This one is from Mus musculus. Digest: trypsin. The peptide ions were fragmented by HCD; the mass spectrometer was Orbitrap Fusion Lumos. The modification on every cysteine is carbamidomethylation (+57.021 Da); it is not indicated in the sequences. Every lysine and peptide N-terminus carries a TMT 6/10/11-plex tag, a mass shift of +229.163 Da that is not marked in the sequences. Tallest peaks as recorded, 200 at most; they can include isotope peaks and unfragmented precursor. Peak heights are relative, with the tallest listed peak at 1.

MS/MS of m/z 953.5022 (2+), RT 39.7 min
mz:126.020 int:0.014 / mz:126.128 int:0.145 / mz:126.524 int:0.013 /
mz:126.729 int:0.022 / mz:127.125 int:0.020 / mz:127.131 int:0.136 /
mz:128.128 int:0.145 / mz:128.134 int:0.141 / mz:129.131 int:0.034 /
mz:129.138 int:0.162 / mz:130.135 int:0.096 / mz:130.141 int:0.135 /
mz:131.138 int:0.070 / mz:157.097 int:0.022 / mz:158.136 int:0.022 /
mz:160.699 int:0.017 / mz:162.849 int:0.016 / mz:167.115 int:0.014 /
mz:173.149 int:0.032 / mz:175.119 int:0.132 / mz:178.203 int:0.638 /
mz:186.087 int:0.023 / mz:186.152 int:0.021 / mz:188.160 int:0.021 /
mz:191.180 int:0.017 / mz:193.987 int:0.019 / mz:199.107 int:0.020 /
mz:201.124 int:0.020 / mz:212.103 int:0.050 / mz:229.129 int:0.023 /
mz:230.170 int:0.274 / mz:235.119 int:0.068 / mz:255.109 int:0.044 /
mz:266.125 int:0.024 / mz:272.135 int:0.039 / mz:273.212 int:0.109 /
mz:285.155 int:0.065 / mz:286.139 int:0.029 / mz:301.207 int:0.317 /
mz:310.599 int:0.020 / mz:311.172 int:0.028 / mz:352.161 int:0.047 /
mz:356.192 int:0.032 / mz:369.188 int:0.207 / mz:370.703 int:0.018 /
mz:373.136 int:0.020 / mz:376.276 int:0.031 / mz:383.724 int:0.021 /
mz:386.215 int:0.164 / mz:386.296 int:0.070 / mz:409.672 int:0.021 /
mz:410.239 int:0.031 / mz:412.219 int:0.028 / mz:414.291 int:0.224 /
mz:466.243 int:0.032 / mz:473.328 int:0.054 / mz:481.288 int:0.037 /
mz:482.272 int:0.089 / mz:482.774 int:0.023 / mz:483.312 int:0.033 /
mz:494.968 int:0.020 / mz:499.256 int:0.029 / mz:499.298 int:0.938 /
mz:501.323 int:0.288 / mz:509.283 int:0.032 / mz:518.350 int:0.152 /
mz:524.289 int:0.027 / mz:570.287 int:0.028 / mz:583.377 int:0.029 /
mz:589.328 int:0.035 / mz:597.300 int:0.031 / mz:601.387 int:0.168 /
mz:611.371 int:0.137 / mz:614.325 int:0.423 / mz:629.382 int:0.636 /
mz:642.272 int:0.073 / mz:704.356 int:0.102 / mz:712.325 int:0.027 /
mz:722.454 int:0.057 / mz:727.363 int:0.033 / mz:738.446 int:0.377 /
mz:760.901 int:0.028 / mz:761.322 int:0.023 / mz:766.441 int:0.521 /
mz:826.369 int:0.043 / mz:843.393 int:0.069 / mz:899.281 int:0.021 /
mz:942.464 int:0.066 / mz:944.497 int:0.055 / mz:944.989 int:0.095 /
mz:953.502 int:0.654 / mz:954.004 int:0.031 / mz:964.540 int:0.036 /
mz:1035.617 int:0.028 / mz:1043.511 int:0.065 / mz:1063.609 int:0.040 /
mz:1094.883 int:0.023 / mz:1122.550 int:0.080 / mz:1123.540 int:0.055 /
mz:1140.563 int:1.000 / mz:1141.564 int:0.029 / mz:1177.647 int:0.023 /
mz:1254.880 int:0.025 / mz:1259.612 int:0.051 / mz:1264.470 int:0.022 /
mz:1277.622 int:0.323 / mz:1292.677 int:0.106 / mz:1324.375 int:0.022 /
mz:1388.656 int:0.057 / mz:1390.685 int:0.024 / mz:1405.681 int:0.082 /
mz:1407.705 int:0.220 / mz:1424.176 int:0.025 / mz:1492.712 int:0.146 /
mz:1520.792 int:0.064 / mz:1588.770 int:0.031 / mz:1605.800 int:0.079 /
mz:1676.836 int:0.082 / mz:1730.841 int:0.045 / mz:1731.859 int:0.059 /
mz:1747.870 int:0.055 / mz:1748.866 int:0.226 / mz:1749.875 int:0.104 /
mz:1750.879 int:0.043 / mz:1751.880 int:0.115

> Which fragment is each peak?
175.119: y1
386.215: y3
499.298: y4
614.325: y5
843.393: y7
942.464: y8
1043.511: y9
1140.563: y10
1277.622: y11
1405.681: y12
1492.712: y13
1605.800: y14
301.207: b1
414.291: b2
501.323: b3
629.382: b4
766.441: b5
964.540: b7
1063.609: b8
1177.647: b9
589.328: b9^2+
1292.677: b10
1407.705: b11
704.356: b11^2+
1520.792: b12
760.901: b12^2+
272.135: y2-17
369.188: y3-17
481.288: y4-18
482.272: y4-17
597.300: y5-17
712.325: y6-17
826.369: y7-17
1122.550: y10-18
1123.540: y10-17
1259.612: y11-18
1388.656: y12-17
1588.770: y14-17
483.312: b3-18
611.371: b4-18
1390.685: b11-17
273.212: a1
386.296: a2
473.328: a3
601.387: a4
738.446: a5
1035.617: a8
944.497: precursor-18^2+
944.989: precursor-17^2+
953.502: precursor^2+
199.107: int(PT)
201.124: int(LS)
212.103: int(PN)
235.119: int(HP)
266.125: int(QH)
412.219: int(PTVN)
466.243: int(LSQH)
642.272: int(PTVNDD)
230.170: whole tag
126.128: reporter ion
127.125: reporter ion
127.131: reporter ion
128.128: reporter ion
128.134: reporter ion
129.131: reporter ion
129.138: reporter ion
130.135: reporter ion
130.141: reporter ion
131.138: reporter ion
954.004: precursor^2+ M+1
1141.564: y10 M+1

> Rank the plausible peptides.
ALSQHPTVNDDLPNR
ID confidence: 0.99
Other contenders: none in contention

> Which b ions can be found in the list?
b1, b2, b3, b4, b5, b7, b8, b9, b10, b11 and b12.

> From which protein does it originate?
Flavin-containing monooxygenase 5 (Fmo5, P97872), residues 278 to 292.

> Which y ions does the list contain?
y1, y3, y4, y5, y7, y8, y9, y10, y11, y12, y13 and y14.